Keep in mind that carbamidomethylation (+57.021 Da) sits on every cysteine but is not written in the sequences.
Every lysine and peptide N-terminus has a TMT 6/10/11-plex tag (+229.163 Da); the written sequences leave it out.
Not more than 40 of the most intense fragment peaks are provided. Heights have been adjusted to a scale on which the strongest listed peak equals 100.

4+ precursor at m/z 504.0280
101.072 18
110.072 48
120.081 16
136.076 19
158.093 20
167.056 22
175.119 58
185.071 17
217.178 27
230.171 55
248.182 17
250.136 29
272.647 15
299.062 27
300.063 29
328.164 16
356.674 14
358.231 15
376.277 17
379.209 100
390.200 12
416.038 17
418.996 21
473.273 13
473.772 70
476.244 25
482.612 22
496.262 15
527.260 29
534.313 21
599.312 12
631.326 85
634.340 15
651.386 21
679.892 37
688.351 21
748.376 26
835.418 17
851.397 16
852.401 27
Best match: CHQGPVKPYQQGR
Conf.: very strong
Calculated mass: 2012.0780 Da | Error: +2.4 ppm | Explained intensity: 34% | Protein match: Nuclear pore complex protein Nup153 (Nup153, P49791) | Protein positions: 22-34 | Stretches of unproven order: P5-K7, P8-G12
Peak assignments: 175.119 [y1], 748.376 [y6], 651.386 [y9++], 679.892 [y10++], 390.200 [b1], 527.260 [b2], 328.164 [b3++], 356.674 [b4++], 158.093 [y1-NH3], 101.072 [immonium Q], 110.072 [immonium H], 136.076 [immonium Y], 230.171 [intact tag]

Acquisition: This one is from Rattus norvegicus. Sample details: material: adenohypophysis; multiplexed conditions: negative control and GnRH (gonadorelin) treated. Proteolysis was carried out with trypsin. Fragment spectra were generated by HCD and measured on Q Exactive HF.